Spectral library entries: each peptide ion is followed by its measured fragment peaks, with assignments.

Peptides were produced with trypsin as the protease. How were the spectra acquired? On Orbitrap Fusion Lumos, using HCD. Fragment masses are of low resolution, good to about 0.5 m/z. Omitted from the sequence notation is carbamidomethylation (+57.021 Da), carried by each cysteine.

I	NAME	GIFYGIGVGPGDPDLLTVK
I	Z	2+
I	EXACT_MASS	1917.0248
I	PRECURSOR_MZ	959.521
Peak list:
(171.12 9) b2
(283.10 8)
(311.18 10)
(318.14 18) b3
(327.09 12)
(347.18 16) y3
(368.18 12)
(375.20 8)
(386.33 7)
(391.24 9)
(425.17 16)
(436.25 10)
(453.35 9) a4
(454.21 6)
(460.33 11) y4
(482.27 10)
(483.14 6)
(493.20 9)
(502.39 7)
(510.31 23) a5
(522.26 8)
(538.31 18) b5
(539.30 13)
(540.35 6)
(549.38 10)
(550.28 8)
(567.27 7)
(573.45 24) y5
(574.43 9) y5 13C
(592.33 10)
(595.36 11)
(606.38 8)
(621.40 8)
(622.35 7)
(623.32 13) a6
(624.34 7)
(633.35 7) b6-H2O
(652.32 9)
(680.43 10) a7
(690.51 9)
(708.42 10) b7
(765.44 12)
(767.46 9) y7-H2O
(779.48 9) a8
(785.47 98) y7
(786.48 40) y7 13C
(787.50 13)
(789.49 12) b8-H2O
(848.40 8)
(866.52 8)
(1054.65 38) y10
(1055.66 22) y10 13C
(1093.53 6) y11-H2O
(1111.60 100) y11
(1112.58 62) y11 13C
(1113.49 15)
(1210.73 8) y12
(1211.77 12)
(1267.78 52) y13
(1268.80 28) y13 13C
(1269.82 7)
(1380.67 8) y14
(1437.87 13) y15
(1438.79 12) y15 13C
Conf.: almost certain, 99%